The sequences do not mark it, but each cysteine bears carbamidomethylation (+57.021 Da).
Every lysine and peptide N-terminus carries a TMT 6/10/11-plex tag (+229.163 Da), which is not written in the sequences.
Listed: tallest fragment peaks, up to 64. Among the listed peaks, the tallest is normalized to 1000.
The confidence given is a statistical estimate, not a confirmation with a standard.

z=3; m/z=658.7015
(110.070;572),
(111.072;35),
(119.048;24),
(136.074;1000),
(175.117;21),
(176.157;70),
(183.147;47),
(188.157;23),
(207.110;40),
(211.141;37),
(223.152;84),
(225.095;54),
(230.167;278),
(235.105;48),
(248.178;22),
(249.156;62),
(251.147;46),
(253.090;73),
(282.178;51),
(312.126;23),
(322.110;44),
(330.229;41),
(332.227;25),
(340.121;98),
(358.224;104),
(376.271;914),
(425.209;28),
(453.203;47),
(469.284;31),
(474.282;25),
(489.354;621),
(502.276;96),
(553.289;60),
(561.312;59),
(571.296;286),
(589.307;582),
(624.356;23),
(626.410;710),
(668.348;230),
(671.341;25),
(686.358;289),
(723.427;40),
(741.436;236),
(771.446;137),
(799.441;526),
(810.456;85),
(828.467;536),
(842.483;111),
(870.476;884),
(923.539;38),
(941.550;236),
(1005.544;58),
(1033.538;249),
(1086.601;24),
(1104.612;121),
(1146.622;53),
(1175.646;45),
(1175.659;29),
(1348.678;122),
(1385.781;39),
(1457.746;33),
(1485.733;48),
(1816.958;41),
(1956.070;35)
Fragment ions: 136.07 (immonium Y), 376.27 (y1), 870.48 (b7), 626.41 (y3), 489.35 (y2), 589.31 (b4), 110.07 (immonium H), 828.47 (y5), 799.44 (b6), 686.36 (b5), 571.30 (b4-H2O), 230.17 (intact tag), 1033.54 (b8), 741.44 (y4), 941.55 (y6), 668.35 (b5-H2O), 771.45 (a6), 1348.68 (b11), 1104.61 (y7), 842.48 (a7), 358.22 (b1), 340.12 (internal SDH), 502.28 (b3), 810.46 (y5-H2O), 223.15 (internal HI-CO), 253.09 (internal DH), 561.31 (a4), 1005.54 (a8), 225.10 (internal DH-CO), 1146.62 (b9), 282.18 (internal PLA), 235.11 (internal AY), 1485.73 (b12), 183.15 (internal PL-CO), 453.20 (internal LSDH), 251.15 (internal HI), 1175.65 (y8), 322.11 (internal SDH-H2O), 330.23 (a1), 723.43 (y4-H2O), 207.11 (internal AY-CO), 1385.78 (y10), 923.54 (y6-H2O), 211.14 (internal PL), 111.07 (immonium H isotope), 1457.75 (a12), 474.28 (a3), 1086.60 (y7-H2O)
Rank 1: QGSSPLAYLSDHIK
Estimated probability: 99%
Mods: only the fixed ones; Calculated mass: 1973.0988 Da; Precursor error: -8.1 ppm; Cleavages seen: 12 of 13; Protein match: DUF885 domain-containing protein (NEMVEDRAFT_v1g208975, A7S9S9); Residues: 619-632; Species: Nematostella vectensis; Neutral mass: 1973.083 Da; Stretches of unproven order: G2-S3

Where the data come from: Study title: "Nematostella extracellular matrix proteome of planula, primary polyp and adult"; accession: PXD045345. Origin (species): Nematostella vectensis. The enzyme used for digestion was trypsin. Instrument = Q Exactive.